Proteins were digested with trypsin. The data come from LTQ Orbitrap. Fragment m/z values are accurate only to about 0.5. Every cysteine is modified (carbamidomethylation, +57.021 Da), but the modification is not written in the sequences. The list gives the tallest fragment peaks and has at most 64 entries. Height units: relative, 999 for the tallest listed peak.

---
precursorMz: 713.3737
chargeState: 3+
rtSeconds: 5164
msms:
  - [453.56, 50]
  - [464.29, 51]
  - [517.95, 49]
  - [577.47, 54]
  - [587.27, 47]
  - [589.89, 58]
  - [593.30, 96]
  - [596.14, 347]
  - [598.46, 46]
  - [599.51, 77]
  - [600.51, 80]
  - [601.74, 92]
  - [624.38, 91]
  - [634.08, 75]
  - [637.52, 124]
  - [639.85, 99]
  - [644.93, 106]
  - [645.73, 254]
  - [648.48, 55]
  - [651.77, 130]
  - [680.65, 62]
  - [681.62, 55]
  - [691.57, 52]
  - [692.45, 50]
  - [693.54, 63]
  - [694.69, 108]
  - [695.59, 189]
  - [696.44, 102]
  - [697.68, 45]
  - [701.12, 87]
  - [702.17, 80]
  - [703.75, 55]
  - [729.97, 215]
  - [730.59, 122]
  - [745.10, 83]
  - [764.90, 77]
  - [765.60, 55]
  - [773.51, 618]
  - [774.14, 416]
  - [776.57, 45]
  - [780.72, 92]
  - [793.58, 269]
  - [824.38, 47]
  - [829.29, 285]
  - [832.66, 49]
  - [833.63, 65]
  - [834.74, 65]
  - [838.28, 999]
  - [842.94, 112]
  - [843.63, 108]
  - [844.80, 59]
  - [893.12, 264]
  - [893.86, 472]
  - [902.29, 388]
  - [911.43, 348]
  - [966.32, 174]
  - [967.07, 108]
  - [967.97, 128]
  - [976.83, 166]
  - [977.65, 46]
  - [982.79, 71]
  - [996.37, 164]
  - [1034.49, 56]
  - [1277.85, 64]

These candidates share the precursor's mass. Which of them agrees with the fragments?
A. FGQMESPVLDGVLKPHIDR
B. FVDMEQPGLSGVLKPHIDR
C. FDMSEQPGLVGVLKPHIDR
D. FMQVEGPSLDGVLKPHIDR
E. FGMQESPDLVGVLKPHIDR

E
Matches among the b and y ions: 15 for A, 8 for B, 11 for C, 8 for D and 17 for E.

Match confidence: 0.99
Peak assignments: 838.28 is y15++ | 773.51 is y14++ | 902.29 is y16++ | 893.12 is y16-H2O++ | 645.73 is y17+++ | 729.97 is y13++ | 996.37 is y18++ | 967.97 is y17++ | 637.52 is y5 | 593.30 is b5 | 601.74 is y16+++ | 624.38 is y11++ | 982.79 is b18++ | 1034.49 is y9 | 464.29 is b4 | 517.95 is y9++